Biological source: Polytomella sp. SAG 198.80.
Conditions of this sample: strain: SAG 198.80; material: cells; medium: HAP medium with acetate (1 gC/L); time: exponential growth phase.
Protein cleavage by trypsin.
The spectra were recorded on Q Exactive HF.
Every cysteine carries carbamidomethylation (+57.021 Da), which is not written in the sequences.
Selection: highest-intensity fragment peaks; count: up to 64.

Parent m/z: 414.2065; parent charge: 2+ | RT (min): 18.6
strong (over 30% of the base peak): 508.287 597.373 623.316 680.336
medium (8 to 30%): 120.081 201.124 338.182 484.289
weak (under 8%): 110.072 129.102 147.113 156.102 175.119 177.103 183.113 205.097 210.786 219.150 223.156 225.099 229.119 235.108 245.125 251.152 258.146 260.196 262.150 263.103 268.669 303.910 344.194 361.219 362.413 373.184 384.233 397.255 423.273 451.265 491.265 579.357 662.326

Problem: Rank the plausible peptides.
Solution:
1) FGDFVSR: near certain, 99%

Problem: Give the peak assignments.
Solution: 680.336 is y6, 508.287 is y4, 623.316 is y5, 120.081 is imm. F, 361.219 is y3, 662.326 is y6-H2O, 175.119 is y1, 262.150 is y2, 245.125 is y2-NH3, 177.103 is a2, 205.097 is b2, 344.194 is y3-NH3, 235.108 is int DF-CO, 263.103 is int DF, 491.265 is y4-NH3

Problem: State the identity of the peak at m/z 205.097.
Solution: The peak at m/z 205.097 is assigned to b2, which represents the first 2 residues (FG), charge 1+.

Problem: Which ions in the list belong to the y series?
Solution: y1, y2, y3, y4, y5 and y6.

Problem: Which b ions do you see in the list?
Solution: b2.